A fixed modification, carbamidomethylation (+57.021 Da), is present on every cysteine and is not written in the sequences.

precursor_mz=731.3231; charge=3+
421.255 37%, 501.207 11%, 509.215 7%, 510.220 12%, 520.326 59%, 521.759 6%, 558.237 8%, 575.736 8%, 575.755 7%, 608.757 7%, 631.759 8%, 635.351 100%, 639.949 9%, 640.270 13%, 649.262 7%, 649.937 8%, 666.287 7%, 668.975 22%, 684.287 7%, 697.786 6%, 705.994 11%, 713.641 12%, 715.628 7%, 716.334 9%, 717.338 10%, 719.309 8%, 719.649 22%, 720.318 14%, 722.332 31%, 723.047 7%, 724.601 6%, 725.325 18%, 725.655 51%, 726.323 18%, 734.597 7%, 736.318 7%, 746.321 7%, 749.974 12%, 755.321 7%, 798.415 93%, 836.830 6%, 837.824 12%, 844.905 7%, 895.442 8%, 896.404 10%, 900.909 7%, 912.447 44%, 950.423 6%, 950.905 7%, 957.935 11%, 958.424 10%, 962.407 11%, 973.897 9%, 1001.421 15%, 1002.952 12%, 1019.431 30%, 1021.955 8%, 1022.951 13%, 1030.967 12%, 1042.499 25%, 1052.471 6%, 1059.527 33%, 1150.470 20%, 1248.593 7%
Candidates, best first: {"STNTKDDAEGMFN[Ammonia-loss]YDVFVR": 0.25, "another sequence or form": 0.75}
Precursor neutral mass: 2190.947 Da
Identified fragments:
y3	421.26
b10-H2O^2	501.21
b10^2	510.22
y4	520.33
y8^2	521.76
b11^2	575.74
y5	635.35
b12-H2O^2	640.27
b13^2	697.79
parent-H2O^3	725.33
parent-NH3^3	725.66
y6	798.42
b15^2	836.83
y7	895.44
b17-H2O^2	950.91
b9	962.41
b10-H2O	1001.42
b10	1019.43
y8	1042.50
b11	1150.47

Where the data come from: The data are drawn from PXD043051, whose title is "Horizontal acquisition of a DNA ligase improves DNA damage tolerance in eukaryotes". Sample species: Adineta vaga. Sample conditions: material: whole animal soluble protein extract. For digestion, trypsin was used. Instrument used: timsTOF Pro.